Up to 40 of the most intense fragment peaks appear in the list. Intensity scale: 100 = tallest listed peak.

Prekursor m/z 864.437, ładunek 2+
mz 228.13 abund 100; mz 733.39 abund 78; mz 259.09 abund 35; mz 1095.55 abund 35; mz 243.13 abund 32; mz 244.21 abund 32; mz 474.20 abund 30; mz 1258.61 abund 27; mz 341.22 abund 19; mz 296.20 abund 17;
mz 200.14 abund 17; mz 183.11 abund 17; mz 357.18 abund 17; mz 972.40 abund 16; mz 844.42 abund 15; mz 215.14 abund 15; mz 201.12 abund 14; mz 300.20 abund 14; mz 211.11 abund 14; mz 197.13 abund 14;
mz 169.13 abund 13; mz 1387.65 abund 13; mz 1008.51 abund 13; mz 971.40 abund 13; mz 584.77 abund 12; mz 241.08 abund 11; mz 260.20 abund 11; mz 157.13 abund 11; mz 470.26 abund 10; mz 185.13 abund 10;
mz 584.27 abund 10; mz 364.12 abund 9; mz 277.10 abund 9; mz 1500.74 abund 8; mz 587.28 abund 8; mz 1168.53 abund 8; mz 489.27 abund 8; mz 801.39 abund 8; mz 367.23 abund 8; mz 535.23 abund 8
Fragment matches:
y2	260.20
y4	489.27
y6	733.39
y8	1008.51
y9	1095.55
y10	1258.61
y11	1387.65
y12	1500.74
b2	228.13
b3	341.22
b4	470.26
y7-NH3	844.42
b2-NH3	211.11
a2	200.14
internal LE-CO	215.14
internal LE	243.13
internal NLE	357.18
internal PFND	474.20
internal PFNDI	587.28
Sequences that fit: {"LNLEYSFQPFNDIK": "firm, 99%"}
Elemental formula: C81H118N18O24 | Calculated monoisotopic mass: 1726.8566 Da | Intensity explained: 62% | Cleavages seen: 8 of 13 | Protein match: Wntless-like transmembrane domain-containing protein (EHI_137920, C4LZF3) | Protein positions: 126-139 | Taxon: Entamoeba histolytica | Order not shown by the fragments: L1-N2, F7-Q8, P9-F10, N11-D12, I13-K14

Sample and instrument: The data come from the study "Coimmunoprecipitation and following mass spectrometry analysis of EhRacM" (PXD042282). The sample material stems from Entamoeba histolytica HM-1:IMSS. Experimental condition: strain: HM-1:IMSS; material: trophozoites; genotype: HA-EhRacM overexpression; treatment: DSP crosslinking; medium: BIS medium; extract: anti-HA co-immunoprecipitation eluate. Enzymatic digestion was performed using trypsin. The instrument in this experiment was Orbitrap Fusion Lumos.